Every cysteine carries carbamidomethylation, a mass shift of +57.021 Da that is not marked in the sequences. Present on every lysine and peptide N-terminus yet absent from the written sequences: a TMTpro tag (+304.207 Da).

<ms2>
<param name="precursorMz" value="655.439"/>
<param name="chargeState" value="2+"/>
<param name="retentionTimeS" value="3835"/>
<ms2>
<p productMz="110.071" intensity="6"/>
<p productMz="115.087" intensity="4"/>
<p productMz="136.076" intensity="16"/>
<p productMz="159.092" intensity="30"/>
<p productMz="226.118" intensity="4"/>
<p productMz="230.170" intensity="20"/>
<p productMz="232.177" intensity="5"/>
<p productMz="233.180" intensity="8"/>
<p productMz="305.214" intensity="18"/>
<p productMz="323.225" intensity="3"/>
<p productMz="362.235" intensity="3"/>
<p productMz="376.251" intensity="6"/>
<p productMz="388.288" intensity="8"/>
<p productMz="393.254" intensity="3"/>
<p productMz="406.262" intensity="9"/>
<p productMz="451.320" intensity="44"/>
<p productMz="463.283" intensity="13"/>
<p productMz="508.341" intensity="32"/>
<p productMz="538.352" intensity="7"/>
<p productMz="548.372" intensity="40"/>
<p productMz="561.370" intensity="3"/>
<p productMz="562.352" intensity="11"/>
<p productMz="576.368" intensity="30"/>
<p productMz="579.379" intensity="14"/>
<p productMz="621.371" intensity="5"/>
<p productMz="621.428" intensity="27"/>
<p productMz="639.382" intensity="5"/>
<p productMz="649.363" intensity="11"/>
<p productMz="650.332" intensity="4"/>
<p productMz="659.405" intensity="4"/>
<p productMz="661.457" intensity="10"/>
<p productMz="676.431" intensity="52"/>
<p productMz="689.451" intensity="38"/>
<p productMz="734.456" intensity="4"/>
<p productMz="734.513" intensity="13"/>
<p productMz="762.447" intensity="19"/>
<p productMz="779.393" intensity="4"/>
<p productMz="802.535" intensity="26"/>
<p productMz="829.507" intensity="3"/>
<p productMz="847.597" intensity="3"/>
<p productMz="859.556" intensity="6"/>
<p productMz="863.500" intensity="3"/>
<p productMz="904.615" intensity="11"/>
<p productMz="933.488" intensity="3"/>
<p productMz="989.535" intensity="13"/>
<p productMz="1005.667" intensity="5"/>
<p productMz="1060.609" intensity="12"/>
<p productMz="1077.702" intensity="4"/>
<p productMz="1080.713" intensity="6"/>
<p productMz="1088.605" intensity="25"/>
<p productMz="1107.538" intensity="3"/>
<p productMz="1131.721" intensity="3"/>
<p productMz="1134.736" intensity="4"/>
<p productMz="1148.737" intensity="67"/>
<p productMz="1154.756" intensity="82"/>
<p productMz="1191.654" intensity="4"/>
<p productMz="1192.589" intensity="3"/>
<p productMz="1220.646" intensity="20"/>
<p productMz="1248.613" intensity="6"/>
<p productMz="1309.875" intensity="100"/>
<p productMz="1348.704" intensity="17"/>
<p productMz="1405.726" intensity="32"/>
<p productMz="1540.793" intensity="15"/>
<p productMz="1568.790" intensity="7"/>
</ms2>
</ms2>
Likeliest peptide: TGLIIGK (confidence 99%)
Chemical formula: C48[13C]14H110N10[15N]4O15; Calculated mass: 1308.8626 Da; Share of listed intensity explained: 41%; From protein: Far upstream element-binding protein 1 (Fubp1, Q32PX7); Location: 383-389; Species: Rattus norvegicus; Measured neutral mass: 1308.863 Da
Marked peaks: whole tag (305.21); b1+ (406.26); y1+ (451.32); b2+ (463.28); y2+ (508.34); a3+ (548.37); b3+ (576.37); y3+ (621.43); a4+ (661.46); b4+ (689.45); y4+ (734.51); b5+ (802.54); y5+ (847.60); b6+ (859.56); y6+ (904.62); prec+ (1309.88)

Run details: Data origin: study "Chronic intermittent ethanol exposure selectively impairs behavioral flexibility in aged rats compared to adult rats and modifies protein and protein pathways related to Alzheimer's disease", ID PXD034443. Material from Rattus norvegicus was analysed. The sample was digested using trypsin. Acquisition instrument: Q Exactive HF.